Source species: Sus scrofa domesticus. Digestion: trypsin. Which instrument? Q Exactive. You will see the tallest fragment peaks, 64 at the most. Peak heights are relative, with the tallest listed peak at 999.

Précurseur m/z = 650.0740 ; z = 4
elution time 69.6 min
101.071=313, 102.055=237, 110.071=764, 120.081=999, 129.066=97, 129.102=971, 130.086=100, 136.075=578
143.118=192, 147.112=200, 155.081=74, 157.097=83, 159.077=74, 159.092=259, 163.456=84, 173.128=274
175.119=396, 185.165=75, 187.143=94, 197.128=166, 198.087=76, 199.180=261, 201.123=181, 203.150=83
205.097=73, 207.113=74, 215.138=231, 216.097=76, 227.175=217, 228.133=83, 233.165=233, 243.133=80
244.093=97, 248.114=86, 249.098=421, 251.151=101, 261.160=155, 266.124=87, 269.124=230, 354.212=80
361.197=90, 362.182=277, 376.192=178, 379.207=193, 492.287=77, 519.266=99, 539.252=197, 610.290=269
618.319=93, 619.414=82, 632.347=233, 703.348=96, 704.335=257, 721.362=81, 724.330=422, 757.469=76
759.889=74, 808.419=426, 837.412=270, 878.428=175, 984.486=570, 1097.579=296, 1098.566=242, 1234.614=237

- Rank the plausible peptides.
  QHIINDM[+15.9949]NPGNLHLFINAYNSR
Certainty: almost certain
Could also be: none

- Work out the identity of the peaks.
  y1+ +R = 175.119, y3+ +NS = 376.192, y4+ +Y = 539.252, y5+ +A = 610.290, y6+ +N = 724.330, y7+ +I = 837.412, y8+ +F = 984.486, y9+ +L = 1097.579, y10+ +H = 1234.614, y13++ +GNL = 759.889, y14++ +P = 808.419, b2+ +QH = 266.124, b3+ +I = 379.207, b4+ +I = 492.287, b6+ +ND = 721.362, b2-H2O+ = 248.114, b2-NH3+ = 249.098, b3-H2O+ = 361.197, b3-NH3+ = 362.182, b6-H2O+ = 703.348, b6-NH3+ = 704.335, a1+ = 101.071, internal PG = 155.081, internal II-CO = 199.180, internal II = 227.175, internal IN = 228.133, internal LF-CO = 233.165, internal HI = 251.151, internal LF = 261.160, internal NPG = 269.124, internal PGNLH = 519.266, internal PGNLHL = 632.347, immonium H = 110.071, immonium F = 120.081, immonium Y = 136.075

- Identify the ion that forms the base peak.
  m/z 120.081 corresponds to immonium F, i.e. the immonium ion of phenylalanine.